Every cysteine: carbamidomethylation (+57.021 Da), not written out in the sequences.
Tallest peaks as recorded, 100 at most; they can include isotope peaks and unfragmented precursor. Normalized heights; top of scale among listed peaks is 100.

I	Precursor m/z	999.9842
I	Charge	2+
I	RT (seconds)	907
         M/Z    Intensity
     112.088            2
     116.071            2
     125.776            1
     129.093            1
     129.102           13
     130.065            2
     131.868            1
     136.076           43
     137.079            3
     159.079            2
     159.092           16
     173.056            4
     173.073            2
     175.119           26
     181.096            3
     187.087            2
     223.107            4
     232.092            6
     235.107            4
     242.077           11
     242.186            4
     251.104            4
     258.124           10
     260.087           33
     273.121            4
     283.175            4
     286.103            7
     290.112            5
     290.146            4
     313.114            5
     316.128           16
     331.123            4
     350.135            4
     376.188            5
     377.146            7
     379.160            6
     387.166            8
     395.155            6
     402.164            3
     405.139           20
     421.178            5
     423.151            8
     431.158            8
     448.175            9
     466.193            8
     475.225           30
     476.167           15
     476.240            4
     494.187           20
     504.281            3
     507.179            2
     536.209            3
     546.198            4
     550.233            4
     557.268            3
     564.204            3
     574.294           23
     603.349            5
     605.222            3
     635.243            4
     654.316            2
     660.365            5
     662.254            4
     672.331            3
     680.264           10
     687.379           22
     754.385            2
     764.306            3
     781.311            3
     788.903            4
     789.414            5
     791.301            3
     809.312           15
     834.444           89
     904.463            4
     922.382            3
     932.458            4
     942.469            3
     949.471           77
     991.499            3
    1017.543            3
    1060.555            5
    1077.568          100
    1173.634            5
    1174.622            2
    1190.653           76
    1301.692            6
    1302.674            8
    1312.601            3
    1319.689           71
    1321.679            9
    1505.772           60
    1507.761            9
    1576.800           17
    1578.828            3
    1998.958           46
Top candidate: DGSYAWEIKDFLVGQDR, 99%
Molecular formula: C90H131N23O29; Mass error: +2.8 ppm; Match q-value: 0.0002; Neutral mass: 1997.954 Da; Residues the ladder does not order: G14-Q15
Peak labels: 112.09 (imm R-NH3), 136.08 (imm Y), 137.08 (imm Y isotope), 159.09 (imm W), 173.06 (b2), 175.12 (y1), 223.11 (internal SY-CO), 232.09 (a3), 235.11 (internal YA), 242.08 (b3-H2O), 242.19 (internal IK), 251.10 (internal SY), 258.12 (internal AW), 260.09 (b3), 273.12 (y2-NH3), 290.15 (y2), 316.13 (internal WE), 376.19 (internal DFL), 379.16 (internal GSYA), 387.17 (internal AWE), 395.16 (a4), 405.14 (b4-H2O), 423.15 (b4), 466.19 (a5), 475.23 (y4), 494.19 (b5), 504.28 (internal IKDF), 550.23 (internal YAWE), 557.27 (y5-NH3), 574.29 (y5), 662.25 (b6-H2O), 680.26 (b6), 687.38 (y6), 781.31 (a7), 788.90 (y13²⁺), 791.30 (b7-H2O), 809.31 (b7), 834.44 (y7), 922.38 (b8), 932.46 (y8-NH3), 942.47 (y16²⁺), 949.47 (y8), 1060.56 (y9-NH3), 1077.57 (y9), 1173.63 (y10-NH3), 1190.65 (y10), 1301.69 (y11-H2O), 1302.67 (y11-NH3), 1312.60 (b11), 1319.69 (y11), 1505.77 (y12), 1576.80 (y13), 1998.96 (precursor)

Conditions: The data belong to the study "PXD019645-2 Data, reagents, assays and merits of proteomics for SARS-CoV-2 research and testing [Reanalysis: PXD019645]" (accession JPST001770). Digestion of the proteins employed trypsin. Instrument = Orbitrap Fusion Lumos.